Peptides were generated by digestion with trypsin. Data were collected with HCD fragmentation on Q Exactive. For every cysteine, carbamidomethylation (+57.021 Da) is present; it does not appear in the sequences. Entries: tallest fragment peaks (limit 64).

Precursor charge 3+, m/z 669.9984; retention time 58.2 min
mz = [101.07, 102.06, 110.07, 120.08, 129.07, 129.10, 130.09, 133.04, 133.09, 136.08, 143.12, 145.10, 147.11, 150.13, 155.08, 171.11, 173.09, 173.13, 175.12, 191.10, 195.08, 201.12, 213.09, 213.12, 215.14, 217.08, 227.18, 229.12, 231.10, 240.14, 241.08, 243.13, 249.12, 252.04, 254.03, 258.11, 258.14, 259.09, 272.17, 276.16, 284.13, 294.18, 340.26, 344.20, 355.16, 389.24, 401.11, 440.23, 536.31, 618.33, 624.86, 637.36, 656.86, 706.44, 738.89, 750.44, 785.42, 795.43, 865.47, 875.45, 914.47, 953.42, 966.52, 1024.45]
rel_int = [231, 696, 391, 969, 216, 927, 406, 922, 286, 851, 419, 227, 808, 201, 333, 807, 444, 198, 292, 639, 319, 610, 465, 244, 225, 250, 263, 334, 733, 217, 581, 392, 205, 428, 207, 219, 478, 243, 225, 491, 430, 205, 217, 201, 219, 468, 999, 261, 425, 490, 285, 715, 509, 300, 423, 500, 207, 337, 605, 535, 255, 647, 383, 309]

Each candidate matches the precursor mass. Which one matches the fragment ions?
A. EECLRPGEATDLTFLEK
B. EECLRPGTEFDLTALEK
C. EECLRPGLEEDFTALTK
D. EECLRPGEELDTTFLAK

A; EECLRPGEATDLTFLEK. Matches (b and y ions) = 12 for A, 7 for B, 5 for C and 5 for D.

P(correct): 0.99
What each peak is:
401.11 b3-H2O
120.08 imm. F
129.10 y1-H2O
133.04 imm. C(cam)
147.11 y1
231.10 a2
637.36 y5
102.06 a1
953.42 b8-H2O
201.12 internal DL-CO
865.47 y7
241.08 b2-H2O
875.45 y15++
750.44 y6
276.16 y2
258.14 y2-H2O
389.24 y3
173.09 internal AT
284.13 internal PGE
536.31 y4
738.89 y13++
130.09 y1-NH3
243.13 internal LE
966.52 y8
795.43 y14++
229.12 internal DL
155.08 internal PG
1024.45 b9-H2O
440.23 internal RPGE
217.08 internal TD
259.09 b2
145.10 internal AT-CO
215.14 internal LT
355.16 internal PGEA
258.11 internal GEA
249.12 internal TF